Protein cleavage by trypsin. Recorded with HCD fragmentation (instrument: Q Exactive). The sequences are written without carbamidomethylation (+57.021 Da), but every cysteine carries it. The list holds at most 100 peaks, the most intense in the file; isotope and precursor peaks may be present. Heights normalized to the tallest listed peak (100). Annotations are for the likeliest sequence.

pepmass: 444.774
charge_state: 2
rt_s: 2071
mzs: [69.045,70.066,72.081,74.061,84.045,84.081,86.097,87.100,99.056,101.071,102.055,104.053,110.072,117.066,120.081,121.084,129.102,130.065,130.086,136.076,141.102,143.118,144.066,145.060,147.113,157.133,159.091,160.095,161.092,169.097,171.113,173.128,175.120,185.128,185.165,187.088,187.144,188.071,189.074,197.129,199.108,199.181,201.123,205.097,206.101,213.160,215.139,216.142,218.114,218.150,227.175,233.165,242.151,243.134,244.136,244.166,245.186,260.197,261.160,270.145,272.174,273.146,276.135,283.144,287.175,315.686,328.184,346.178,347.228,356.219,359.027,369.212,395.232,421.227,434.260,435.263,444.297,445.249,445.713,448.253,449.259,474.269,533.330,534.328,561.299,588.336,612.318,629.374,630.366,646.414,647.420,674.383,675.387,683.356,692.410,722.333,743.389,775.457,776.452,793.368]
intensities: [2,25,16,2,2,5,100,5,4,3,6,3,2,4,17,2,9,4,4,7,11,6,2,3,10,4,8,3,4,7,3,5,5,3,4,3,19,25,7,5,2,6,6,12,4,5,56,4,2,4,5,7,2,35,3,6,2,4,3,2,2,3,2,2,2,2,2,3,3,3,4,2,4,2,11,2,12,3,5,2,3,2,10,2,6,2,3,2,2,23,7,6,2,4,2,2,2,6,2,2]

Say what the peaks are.
147.113 → y1 +K
260.197 → y2 +L
347.228 → y3 +S
434.260 → y4 +S
533.330 → y5 +V
646.414 → y6 +L
775.457 → y7 +E
243.134 → b2 +LE
356.219 → b3 +L
129.102 → y1-H2O
130.086 → y1-NH3
215.139 → a2
173.128 → int SL-CO
185.165 → int LV-CO
201.123 → int SL
213.160 → int LV
72.081 → Imm-V
84.045 → Imm-E-H2O
84.081 → Imm-K-NH3
86.097 → Imm-L/I
102.055 → Imm-E
87.100 → Imm-L/I M+1
216.142 → a2 M+1
244.136 → b2 M+1
435.263 → y4 M+1
534.328 → y5 M+1
647.420 → y6 M+1

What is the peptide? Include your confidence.
LELVSSLK
Chance of being right: 99%
Other candidates: nothing close

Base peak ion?
That peak, m/z 86.097, is Imm-L/I: the immonium ion of leucine or isoleucine.